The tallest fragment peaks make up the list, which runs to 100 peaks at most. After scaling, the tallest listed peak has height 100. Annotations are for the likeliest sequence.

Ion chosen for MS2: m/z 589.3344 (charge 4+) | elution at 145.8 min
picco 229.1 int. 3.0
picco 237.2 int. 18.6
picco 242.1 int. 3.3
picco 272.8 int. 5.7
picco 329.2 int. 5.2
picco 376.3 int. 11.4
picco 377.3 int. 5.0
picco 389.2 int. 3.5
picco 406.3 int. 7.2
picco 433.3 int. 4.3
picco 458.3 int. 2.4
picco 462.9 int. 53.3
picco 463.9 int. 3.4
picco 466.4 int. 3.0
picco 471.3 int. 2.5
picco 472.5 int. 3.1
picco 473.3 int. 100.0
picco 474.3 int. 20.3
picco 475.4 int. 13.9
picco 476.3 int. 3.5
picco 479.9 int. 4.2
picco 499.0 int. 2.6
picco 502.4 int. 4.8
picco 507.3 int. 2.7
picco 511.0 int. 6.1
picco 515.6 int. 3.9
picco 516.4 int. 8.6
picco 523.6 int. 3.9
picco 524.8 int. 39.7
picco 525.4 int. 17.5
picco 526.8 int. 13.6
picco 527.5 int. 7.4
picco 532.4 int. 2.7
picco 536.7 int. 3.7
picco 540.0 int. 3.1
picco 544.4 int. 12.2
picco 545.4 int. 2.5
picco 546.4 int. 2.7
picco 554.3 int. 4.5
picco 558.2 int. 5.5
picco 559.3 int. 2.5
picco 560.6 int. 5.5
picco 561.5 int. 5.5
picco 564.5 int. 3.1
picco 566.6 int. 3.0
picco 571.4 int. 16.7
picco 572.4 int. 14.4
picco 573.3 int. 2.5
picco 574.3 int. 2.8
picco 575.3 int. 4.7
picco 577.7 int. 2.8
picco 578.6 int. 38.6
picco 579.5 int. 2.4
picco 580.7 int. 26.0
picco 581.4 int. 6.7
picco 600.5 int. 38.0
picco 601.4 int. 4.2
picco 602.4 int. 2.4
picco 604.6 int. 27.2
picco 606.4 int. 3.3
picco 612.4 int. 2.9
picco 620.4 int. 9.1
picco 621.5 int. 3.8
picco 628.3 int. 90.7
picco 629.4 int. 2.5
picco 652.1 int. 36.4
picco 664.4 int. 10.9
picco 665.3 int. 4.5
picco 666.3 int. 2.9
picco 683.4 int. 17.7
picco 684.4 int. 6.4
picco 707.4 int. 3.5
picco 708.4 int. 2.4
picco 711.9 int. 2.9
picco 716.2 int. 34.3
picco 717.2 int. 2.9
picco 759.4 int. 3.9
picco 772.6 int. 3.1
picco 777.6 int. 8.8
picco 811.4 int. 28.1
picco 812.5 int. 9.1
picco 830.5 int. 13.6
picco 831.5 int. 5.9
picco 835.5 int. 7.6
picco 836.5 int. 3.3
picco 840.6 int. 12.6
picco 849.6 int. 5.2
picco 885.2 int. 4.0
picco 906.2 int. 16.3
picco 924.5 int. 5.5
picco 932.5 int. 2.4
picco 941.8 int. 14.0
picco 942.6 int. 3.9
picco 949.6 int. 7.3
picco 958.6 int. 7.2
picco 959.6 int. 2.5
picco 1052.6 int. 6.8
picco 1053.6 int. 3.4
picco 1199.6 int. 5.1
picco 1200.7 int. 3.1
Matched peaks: 376.3 (y1 +K[TMT6plex]) | 473.3 (y2 +P) | 237.2 (y2^2) | 544.4 (y3 +A) | 578.6 (y10^2) | 652.1 (y11^2 +F) | 716.2 (y12^2 +Q) | 772.6 (y13^2 +I) | 664.4 (b4) | 811.4 (b5 +F) | 924.5 (b6 +I) | 462.9 (b6^2) | 1052.6 (b7 +Q) | 526.8 (b7^2) | 1199.6 (b8 +F) | 600.5 (b8^2) | 777.6 (b12^2) | 906.2 (b15^2 +SGL) | 941.8 (b16^2 +A) | 683.4 (b10-H2O^2) | 840.6 (b14-H2O^2) | 474.3 (y2 13C) | 545.4 (y3 13C) | 665.3 (b4 13C) | 812.5 (b5 13C) | 1053.6 (b7 13C) | 1200.7 (b8 13C)
Ranking:
1) [TMT6plex]-DYGVFIQFPSGLSGLAPK[TMT6plex] [confident]
Mods: a TMT 6/10/11-plex tag on the N-terminus and a TMT 6/10/11-plex tag on K18; Elemental formula: C106[13C]8H174N22[15N]2O29; Mass error: -0.1 ppm; Source protein: Protein RRP5 homolog (PDCD11, Q14690); Position in protein: 741-758; Protein's organism: Homo sapiens; Order not shown by the fragments: D1-V4, P9-L12, S13-L15

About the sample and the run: Source organism: Homo sapiens. Conditions of this sample: fraction: 5. Proteolysis: trypsin. Fragment spectra were generated by CID and measured on Orbitrap Fusion Lumos. Low-resolution MS/MS; allow 0.5 m/z on fragment masses.